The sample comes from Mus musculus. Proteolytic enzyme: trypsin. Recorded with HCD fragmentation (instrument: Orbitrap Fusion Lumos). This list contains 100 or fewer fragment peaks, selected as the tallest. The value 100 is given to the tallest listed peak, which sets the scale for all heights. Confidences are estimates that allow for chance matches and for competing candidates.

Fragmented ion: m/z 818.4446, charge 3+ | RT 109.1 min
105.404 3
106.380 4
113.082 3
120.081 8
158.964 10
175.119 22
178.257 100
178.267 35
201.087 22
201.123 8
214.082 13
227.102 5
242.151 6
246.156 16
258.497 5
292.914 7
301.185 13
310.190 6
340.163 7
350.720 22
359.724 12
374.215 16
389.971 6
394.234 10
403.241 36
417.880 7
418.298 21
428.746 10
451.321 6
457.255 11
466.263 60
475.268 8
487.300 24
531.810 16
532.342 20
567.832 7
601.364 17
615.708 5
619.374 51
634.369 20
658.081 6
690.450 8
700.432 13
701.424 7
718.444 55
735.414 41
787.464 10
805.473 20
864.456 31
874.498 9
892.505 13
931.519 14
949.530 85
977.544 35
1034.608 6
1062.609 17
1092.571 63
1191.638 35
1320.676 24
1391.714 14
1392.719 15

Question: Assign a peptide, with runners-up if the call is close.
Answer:
1. [+304.2071]-INSVSSGLAEVDLETFLQAR (99%)

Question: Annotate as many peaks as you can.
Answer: Imm-F = 120.08; y1 = 175.12; int AE = 201.09; int LQ = 242.15; y2 = 246.16; y3 = 374.22; b1 = 418.30; y4 = 487.30; b2 = 532.34; b3-H2O = 601.36; b3 = 619.37; y5 = 634.37; a4 = 690.45; b4-H2O = 700.43; b4-NH3 = 701.42; b4 = 718.44; y6 = 735.41; b5-H2O = 787.46; b5 = 805.47; y7 = 864.46; b6-H2O = 874.50; b6 = 892.51; b7-H2O = 931.52; b7 = 949.53; y8 = 977.54; b8 = 1062.61; y9 = 1092.57; y10 = 1191.64; y11 = 1320.68; y12 = 1391.71; y12 13C = 1392.72

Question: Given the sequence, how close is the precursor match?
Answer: The theoretical m/z is 818.4451, which gives an error of -0.6 ppm.